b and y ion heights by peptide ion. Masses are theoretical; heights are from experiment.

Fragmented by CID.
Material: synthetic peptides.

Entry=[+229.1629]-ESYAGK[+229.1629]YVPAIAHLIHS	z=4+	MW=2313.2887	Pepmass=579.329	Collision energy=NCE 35
202.78 (2) y5^3
243.11 (3) y2
303.67 (3) y5^2
339.19 (2) y6^2
353.21 (1) y10^3
356.19 (4) y3
359.21 (2) b1
395.73 (4) y7^2
446.24 (1) b2
469.28 (6) y4
479.78 (32) y9^2
526.65 (3) y12^3
529.31 (13) y10^2
545.66 (12) y13^3
547.82 (48) b6^2
606.34 (11) y5
609.31 (5) b3
610.84 (3) y11^2
616.01 (14) b13^3
623.69 (1) y15^3
629.35 (89) b7^2
653.71 (20) b14^3
677.37 (11) y6
678.88 (100) b8^2
680.35 (17) b4
691.40 (30) b15^3
727.41 (2) b9^2
737.37 (10) b5
762.93 (22) b10^2
790.46 (10) y7
819.47 (8) b11^2
853.50 (4) y14^2
854.99 (18) b12^2
861.49 (3) y8
958.55 (29) y9
//

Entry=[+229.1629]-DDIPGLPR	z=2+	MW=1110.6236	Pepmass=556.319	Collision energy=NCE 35
175.12 (3) y1
272.17 (6) y2
345.20 (12) b1
385.26 (2) y3
442.28 (4) y4
460.22 (100) b2
539.33 (32) y5
573.31 (16) b3
652.41 (99) y6
670.36 (3) b4
727.38 (12) b5
767.44 (15) y7
840.47 (27) b6
937.52 (4) b7
//

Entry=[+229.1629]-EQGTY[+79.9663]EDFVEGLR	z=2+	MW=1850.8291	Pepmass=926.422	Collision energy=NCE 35
345.22 (20) y3
359.21 (17) b1
474.27 (9) y4
487.27 (22) b2
544.29 (4) b3
573.34 (7) y5
645.34 (3) b4
683.29 (1) y11^2
720.40 (100) y6
747.32 (2) y12^2
835.43 (17) y7
888.37 (12) b5
964.47 (4) y8
1017.41 (8) b6
1132.44 (79) b7
1207.50 (6) y9
1279.51 (12) b8
1308.55 (3) y10
1365.57 (24) y11
1378.58 (14) b9
1493.63 (1) y12
1507.62 (20) b10
1564.64 (1) b11
1677.72 (8) b12
//

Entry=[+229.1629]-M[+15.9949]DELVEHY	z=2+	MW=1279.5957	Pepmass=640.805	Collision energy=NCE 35
319.14 (27) y2
377.21 (1) b1
448.18 (10) y3
492.23 (9) b2
547.25 (3) y4
550.27 (100) b7^2
621.28 (7) b3
660.34 (3) y5
734.36 (14) b4
789.38 (9) y6
833.43 (35) b5
904.40 (1) y7
962.47 (84) b6
//

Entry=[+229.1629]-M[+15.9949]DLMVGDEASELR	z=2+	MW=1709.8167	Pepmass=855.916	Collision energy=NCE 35
288.20 (23) y2
377.21 (6) b1
417.25 (2) y3
492.23 (31) b2
504.28 (4) y4
553.76 (1) y10^2
575.31 (30) y5
605.32 (10) b3
610.30 (16) y11^2
667.82 (2) y12^2
704.36 (100) y6
736.36 (18) b4
819.38 (6) y7
835.43 (26) b5
876.41 (26) y8
892.45 (4) b6
975.47 (17) y9
1007.47 (58) b7
1106.51 (19) y10
1136.52 (14) b8
1207.55 (8) b9
1219.60 (79) y11
1294.59 (2) b10
1334.63 (16) y12
1423.63 (22) b11
1536.71 (9) b12
//